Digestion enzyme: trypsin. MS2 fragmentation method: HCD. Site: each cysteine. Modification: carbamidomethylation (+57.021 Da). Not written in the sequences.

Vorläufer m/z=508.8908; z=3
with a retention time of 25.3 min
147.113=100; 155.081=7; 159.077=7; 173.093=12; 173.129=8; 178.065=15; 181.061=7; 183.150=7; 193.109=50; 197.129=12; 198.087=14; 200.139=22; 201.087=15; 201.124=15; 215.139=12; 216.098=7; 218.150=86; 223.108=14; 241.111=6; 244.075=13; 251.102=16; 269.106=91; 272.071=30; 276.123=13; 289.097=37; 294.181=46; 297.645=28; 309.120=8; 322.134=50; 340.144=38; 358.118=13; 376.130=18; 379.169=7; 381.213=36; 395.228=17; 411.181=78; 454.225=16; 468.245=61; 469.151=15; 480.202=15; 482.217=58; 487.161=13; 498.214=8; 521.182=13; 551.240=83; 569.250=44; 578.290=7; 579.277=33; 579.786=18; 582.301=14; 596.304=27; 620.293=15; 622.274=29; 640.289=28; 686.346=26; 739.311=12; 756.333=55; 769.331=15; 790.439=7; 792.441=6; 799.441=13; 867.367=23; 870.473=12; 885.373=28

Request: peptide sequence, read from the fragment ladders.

Charge 3+ and m/z 508.8908 put the neutral mass of the precursor at 1523.651 Da.

For the y series, read from the C-terminus and start from water plus a proton (19.018):
y1 147.113: +128.095 = K
y2 218.150: +71.037 = A
y3 381.213: +163.063 = Y
y4 468.245: +87.032 = S
y5 596.304: +128.059 = Q
y6 756.333: +160.029 = C(+57.02)
y7 885.373: +129.040 = E
Last y -> MH+ (whole peptide): 639.28 = an unassigned stretch

The b ions, taken from the N-terminus, build up from a proton (1.007):
b2 269.106: +268.099 = a gap (could be H + M, in either order)
b3 340.144: +71.038 = A
b4 411.181: +71.037 = A
b5 482.217: +71.036 = A
b6 569.250: +87.033 = S
b7 640.289: +71.039 = A
b8 769.331: +129.042 = E

From these steps alone: [268.099 Da]AAASAECQSYAK.

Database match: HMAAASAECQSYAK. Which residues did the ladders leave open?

268.099 Da is HM, whose residues add up to 268.099.
Its calculated mass is 1523.650 Da, and the precursor gives 1523.651.

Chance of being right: 0.99
Annotation: 147.11 -> y1, 159.08 -> int AS, 173.09 -> int AE-CO, 198.09 -> int QS-H2O, 200.14 -> y2-H2O, 201.09 -> int AE, 201.12 -> y2-NH3, 216.10 -> int QS, 218.15 -> y2, 223.11 -> int SY-CO, 241.11 -> a2, 251.10 -> int SY, 269.11 -> b2, 276.12 -> b6-H2O²⁺, 289.10 -> int CQ, 322.13 -> b3-H2O, 340.14 -> b3, 358.12 -> int CQS-H2O, 376.13 -> int CQS, 381.21 -> y3, 411.18 -> b4, 454.23 -> a5, 468.25 -> y4, 482.22 -> b5, 551.24 -> b6-H2O, 569.25 -> b6, 578.29 -> y5-H2O, 579.28 -> y5-NH3, 596.30 -> y5, 622.27 -> b7-H2O, 640.29 -> b7, 739.31 -> y6-NH3, 756.33 -> y6, 769.33 -> b8, 867.37 -> y7-H2O, 885.37 -> y7